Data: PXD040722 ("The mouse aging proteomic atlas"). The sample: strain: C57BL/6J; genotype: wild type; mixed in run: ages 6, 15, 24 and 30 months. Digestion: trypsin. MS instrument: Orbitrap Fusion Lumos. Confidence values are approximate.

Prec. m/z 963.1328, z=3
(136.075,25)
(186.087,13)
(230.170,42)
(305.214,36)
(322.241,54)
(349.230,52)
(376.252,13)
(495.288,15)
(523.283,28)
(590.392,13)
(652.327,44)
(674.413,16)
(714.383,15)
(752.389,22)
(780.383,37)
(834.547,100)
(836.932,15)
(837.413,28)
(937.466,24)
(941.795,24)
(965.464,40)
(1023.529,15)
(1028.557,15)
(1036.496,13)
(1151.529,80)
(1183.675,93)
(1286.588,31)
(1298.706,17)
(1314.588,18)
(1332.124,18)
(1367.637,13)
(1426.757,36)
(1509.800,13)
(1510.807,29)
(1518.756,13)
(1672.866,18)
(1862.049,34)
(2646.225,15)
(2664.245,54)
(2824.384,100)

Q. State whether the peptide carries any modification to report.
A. Yes, a TMTpro tag on the N-terminus, dioxidation on W1, oxidation on M9 and a TMTpro tag on K18.

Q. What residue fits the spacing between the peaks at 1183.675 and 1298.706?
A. Here the gap is 115.031, a match for aspartate (D) with its residue mass of 115.027.

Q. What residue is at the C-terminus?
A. Arginine, written R.

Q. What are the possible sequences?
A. (tmtpro)-W(diox)EQGQADYM(ox)GADSFDNIK(tmtpro)R
Reliability: highly likely

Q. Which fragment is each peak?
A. 136.075 -> Imm-Y; 186.087 -> internal QG; 305.214 -> tag ion; 495.288 -> a1; 523.283 -> b1; 590.392 -> y2-NH3; 652.327 -> b2; 752.389 -> a3; 780.383 -> b3; 834.547 -> y4; 837.413 -> b4; 937.466 -> a5; 941.795 -> prec-CH4SO^3+; 965.464 -> b5; 1036.496 -> b6; 1151.529 -> b7; 1183.675 -> y7; 1286.588 -> a8; 1298.706 -> y8; 1314.588 -> b8; 1426.757 -> y10; 1509.800 -> y11-CH4SO; 1672.866 -> y12-CH4SO

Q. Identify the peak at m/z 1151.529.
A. The identity of the m/z 1151.529 peak is b7: the first 7 residues (WEQGQAD), charge 1+.

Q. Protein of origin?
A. Glycogenin-1 (Gyg1, Q9R062), residues 308 to 326.

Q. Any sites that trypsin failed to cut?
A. Missed cleavage count: 1; located after K18.